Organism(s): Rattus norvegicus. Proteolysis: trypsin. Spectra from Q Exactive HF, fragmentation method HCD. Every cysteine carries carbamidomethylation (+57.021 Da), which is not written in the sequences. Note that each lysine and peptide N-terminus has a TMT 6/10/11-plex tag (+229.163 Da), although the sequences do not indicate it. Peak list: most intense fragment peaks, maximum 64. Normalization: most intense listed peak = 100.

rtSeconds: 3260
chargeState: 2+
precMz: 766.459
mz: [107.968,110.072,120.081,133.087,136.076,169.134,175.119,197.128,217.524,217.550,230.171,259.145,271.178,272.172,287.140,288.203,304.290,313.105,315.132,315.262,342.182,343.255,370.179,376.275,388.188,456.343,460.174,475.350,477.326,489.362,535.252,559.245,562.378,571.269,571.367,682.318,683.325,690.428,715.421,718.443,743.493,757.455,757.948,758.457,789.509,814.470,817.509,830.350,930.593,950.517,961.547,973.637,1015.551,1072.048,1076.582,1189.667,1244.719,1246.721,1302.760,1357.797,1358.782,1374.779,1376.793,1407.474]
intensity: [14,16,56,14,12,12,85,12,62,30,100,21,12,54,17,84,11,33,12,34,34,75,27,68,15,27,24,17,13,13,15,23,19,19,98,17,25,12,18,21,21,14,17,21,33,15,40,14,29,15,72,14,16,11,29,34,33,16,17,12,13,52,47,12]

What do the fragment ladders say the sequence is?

The precursor ion (m/z 766.459, charge 2+) has a neutral mass of 1530.903 Da.

y ladder, read from the C-terminal end, beginning with water plus a proton (19.018):
y1 175.119: +156.101 = R
y2 288.203: +113.084 = L/I
y ion 715.421: +427.218 = a gap, left open
y ion 814.470: +99.049 = V
y ion 961.547: +147.077 = F
y ion 1076.582: +115.035 = D
y ion 1189.667: +113.085 = L/I
Mass difference, last y ion to MH+: 342.24 = L/I with the terminal +229.16

We read the b series from the N-terminus, starting from a proton (1.007):
b1 343.255: +342.248 = L/I with the terminal +229.16
b2 456.343: +113.088 = L/I
b3 571.367: +115.024 = D
b4 718.443: +147.076 = F
b5 817.509: +99.066 = V
b6 930.593: +113.084 = L/I
b ion 1244.719: +314.126 = a gap (could be Q + W, in either order)
b ion 1357.797: +113.078 = L/I
From the final b ion to the whole peptide (MH+ minus water): 156.10 = R

Combined: LLDFVL[gap 314.126]LR. These steps give only the mass of each gap. L is written for L/I.

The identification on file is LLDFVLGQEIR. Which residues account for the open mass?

- GQE: calculated 314.123, observed 314.126
Total: 1530.897 Da calculated, 1530.903 Da from the precursor.

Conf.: 99%
Labelled peaks: 120.081 F immonium, 175.119 y1, 230.171 whole tag, 271.178 y2-NH3, 288.203 y2, 315.132 int GQE, 315.262 a1, 343.255 b1, 456.343 b2, 571.367 b3, 715.421 y6, 718.443 b4, 757.455 parent-H2O(2+), 757.948 parent-NH3(2+), 789.509 a5, 814.470 y7, 817.509 b5, 930.593 b6, 961.547 y8, 1076.582 y9, 1189.667 y10, 1244.719 b9, 1357.797 b10